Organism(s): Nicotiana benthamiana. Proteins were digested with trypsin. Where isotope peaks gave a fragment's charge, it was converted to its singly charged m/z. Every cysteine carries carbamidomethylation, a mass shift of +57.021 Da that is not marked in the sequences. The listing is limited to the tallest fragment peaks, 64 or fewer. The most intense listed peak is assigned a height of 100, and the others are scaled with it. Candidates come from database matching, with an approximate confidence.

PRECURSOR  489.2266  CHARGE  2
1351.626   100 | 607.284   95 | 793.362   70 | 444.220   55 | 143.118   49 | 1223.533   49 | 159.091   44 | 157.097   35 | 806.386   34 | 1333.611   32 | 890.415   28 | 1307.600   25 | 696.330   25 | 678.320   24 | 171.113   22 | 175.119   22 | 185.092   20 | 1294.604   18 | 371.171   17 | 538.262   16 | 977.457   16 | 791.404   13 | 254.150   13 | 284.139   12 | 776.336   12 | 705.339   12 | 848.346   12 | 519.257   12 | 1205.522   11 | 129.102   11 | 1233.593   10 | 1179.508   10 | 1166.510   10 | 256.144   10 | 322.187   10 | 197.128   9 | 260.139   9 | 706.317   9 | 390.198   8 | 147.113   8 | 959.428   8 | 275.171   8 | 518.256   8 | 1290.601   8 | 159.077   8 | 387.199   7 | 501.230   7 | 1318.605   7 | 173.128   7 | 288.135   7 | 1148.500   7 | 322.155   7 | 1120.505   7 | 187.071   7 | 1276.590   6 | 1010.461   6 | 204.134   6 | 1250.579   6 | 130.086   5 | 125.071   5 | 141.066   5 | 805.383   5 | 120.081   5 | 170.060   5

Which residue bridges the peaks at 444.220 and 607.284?
A residue mass of 163.063, that of tyrosine (Y), matches the observed gap of 163.064.

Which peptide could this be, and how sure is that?
SPWYGPDR
Estimated confidence: secure
Next best: none

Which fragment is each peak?
* 157.10 = a2
* 159.09 = Imm-W
* 175.12 = y1
* 185.09 = b2
* 371.17 = b3
* 387.20 = y3
* 444.22 = y4
* 607.28 = y5
* 776.34 = y6-NH3
* 793.36 = y6
* 890.42 = y7

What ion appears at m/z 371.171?
The peak at m/z 371.171 belongs to b3, i.e. the first 3 residues (SPW), charge 1+.

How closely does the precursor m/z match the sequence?
The m/z should be 489.2274 in theory, so the error is -1.7 ppm.

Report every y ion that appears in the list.
y1, y3, y4, y5, y6 and y7.

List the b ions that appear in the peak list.
b2 and b3.